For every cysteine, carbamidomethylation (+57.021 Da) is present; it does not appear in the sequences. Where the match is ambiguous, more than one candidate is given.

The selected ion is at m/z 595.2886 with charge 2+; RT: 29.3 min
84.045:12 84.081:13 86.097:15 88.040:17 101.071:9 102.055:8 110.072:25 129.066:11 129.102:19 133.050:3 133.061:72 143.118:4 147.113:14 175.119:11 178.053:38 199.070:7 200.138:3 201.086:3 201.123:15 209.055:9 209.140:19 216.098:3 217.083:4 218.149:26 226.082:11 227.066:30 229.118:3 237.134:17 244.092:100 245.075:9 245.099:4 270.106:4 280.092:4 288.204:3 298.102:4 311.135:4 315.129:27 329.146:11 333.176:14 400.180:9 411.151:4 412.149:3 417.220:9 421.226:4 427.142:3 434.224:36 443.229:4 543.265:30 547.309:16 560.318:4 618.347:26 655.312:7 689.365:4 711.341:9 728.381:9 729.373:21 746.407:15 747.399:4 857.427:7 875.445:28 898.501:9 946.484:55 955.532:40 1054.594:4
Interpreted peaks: 84.045: imm E-18 | 84.081: imm K-17 | 86.097: imm L/I | 88.040: a1 | 101.071: imm Q | 102.055: imm E | 129.102: y1-18 | 147.113: y1 | 199.070: int. TD-18 | 200.138: y2-18 | 201.086: int. AE | 201.123: y2-17 | 216.098: a2 | 217.083: int. TD | 218.149: y2 | 226.082: b2-18 | 227.066: b2-17 | 244.092: b2 | 298.102: b3-17 | 311.135: int. QAE-18 | 315.129: b3 | 329.146: int. QAE | 333.176: y3 | 400.180: int. AEQA | 427.142: b4-17 | 434.224: y4 | 547.309: y5 | 618.347: y6 | 729.373: y7-17 | 746.407: y7 | 857.427: y8-18 | 875.445: y8 | 946.484: y9
Best candidate: DQAEQALTDAK
How sure: 0.99
Chemical formula: C48H80N14O21 | Mass error: +0.3 ppm | Share of listed intensity explained: 61% | Bonds covered: 9 of 10 | Source protein: non-specific serine/threonine protein kinase (RAM_00255, A0A9R0U4W2) | Position in protein: 449-459 | Observed mass: 1188.563 Da | Order not shown by the fragments: D1-Q2

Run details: organism=Amycolatopsis mediterranei S699. Conditions of this sample: material: cells. The digest was prepared with trypsin. Data acquired on Q Exactive.